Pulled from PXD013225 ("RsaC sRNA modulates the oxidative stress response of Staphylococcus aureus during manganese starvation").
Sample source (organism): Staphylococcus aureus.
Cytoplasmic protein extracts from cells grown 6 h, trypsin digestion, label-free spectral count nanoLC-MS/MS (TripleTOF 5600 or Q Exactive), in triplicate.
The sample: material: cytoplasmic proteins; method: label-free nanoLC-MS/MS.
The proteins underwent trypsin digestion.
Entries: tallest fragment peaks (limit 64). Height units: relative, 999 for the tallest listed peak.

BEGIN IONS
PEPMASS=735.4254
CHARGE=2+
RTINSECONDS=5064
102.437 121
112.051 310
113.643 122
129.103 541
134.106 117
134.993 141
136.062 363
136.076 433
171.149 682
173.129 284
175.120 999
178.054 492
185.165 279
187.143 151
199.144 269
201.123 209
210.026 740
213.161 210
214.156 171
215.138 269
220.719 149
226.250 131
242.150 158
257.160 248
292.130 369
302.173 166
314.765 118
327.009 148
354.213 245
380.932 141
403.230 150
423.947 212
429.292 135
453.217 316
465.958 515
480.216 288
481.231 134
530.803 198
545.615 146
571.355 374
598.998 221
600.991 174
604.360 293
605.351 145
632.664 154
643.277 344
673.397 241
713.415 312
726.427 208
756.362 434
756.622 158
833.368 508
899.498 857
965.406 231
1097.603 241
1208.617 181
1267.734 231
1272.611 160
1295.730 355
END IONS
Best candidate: SITLRPEGTAAVVR (highly likely)
PTMs: none; Chemical formula: C63H112N20O20; Calculated mass: 1468.8362 Da; Matched intensity: 27%; Bonds covered: 6 of 13; Precursor neutral mass: 1468.836 Da
Fragment annotation:
173.129  a2
175.120  y1
201.123  b2
242.150  internal-AAV
257.160  y2-17
302.173  b3
571.355  b5
673.397  y7
726.427  precursor-18^2
899.498  y9
1097.603  b11
1267.734  a13
1295.730  b13